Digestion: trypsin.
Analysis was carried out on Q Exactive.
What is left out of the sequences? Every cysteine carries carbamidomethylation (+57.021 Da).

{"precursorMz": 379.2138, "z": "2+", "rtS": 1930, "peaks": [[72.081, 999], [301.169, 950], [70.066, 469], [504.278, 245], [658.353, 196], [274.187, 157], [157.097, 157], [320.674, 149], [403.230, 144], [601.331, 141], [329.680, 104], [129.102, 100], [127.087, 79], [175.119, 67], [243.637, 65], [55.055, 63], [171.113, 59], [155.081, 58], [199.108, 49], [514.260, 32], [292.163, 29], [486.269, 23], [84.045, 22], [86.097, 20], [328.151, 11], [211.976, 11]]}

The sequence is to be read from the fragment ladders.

The precursor has m/z 379.2138 and charge 2+, which gives a neutral mass of 756.413 Da.

The y-ion series, read from the C-terminus, with a start of 19.018 (water plus a proton):
y1 175.119: +156.101 = R
y2 274.187: +99.068 = V
y3 403.230: +129.043 = E
y4 504.278: +101.048 = T
y5 601.331: +97.053 = P
y6 658.353: +57.022 = G
Interval from the last y ion to the full peptide (MH+): 99.07 = V

The matching peptide is VGPTEVR; 756.413 Da is its calculated mass.

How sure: secure
Peak labels: 72.081 = imm. V; 301.169 = y5++; 70.066 = imm. P; 504.278 = y4+; 658.353 = y6+; 274.187 = y2+; 157.097 = b2+; 320.674 = y6-H2O++; 403.230 = y3+; 601.331 = y5+; 329.680 = y6++; 129.102 = a2+; 127.087 = int(GP-CO); 175.119 = y1+; 243.637 = y4-H2O++; 171.113 = int(PT-CO); 155.081 = int(GP); 199.108 = int(PT); 292.163 = y5-H2O++; 486.269 = y4-H2O+; 84.045 = imm. E-H2O; 328.151 = int(PTE)